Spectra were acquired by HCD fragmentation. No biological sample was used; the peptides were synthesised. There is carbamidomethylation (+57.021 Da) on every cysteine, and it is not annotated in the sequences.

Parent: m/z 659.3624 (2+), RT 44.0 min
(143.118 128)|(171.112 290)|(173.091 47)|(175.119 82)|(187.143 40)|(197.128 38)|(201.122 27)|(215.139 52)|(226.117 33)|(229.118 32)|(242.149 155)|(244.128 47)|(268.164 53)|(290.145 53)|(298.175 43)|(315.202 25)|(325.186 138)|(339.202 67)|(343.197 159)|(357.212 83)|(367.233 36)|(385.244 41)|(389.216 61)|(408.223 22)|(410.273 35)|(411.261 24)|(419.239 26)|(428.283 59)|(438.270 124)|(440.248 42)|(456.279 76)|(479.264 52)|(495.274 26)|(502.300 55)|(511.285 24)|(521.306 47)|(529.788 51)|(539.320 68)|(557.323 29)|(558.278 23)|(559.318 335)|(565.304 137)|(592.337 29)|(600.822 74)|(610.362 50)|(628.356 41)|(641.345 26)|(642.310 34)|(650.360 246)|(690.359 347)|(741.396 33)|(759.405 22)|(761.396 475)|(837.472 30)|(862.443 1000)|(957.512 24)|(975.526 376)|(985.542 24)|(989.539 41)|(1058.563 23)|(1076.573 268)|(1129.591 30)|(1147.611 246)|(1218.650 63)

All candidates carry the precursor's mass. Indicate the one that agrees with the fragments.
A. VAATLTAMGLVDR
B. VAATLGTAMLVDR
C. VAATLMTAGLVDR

A, that is, VAATLTAMGLVDR. b and y ions matched to peaks: 18 for A, 13 for B and 15 for C.

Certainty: 99%
Peaks accounted for:
175.119	y1
290.145	y2
389.216	y3
502.300	y4
559.318	y5
690.359	y6
761.396	y7
862.443	y8
975.526	y9
1076.573	y10
1147.611	y11
1218.650	y12
171.112	b2
242.149	b3
343.197	b4
456.279	b5
557.323	b6
759.405	b8
957.512	y9-H2O
479.264	y9-H2O 2+
1058.563	y10-H2O
529.788	y10-H2O 2+
1129.591	y11-H2O
565.304	y11-H2O 2+
600.822	y12-H2O 2+
325.186	b4-H2O
438.270	b5-H2O
539.320	b6-H2O
741.396	b8-H2O
143.118	a2
315.202	a4
428.283	a5
650.360	prec-H2O 2+
173.091	internal AT
187.143	internal TL-CO
197.128	internal TL-H2O
215.139	internal TL
226.117	internal AAT-H2O
244.128	internal AAT
357.212	internal AATL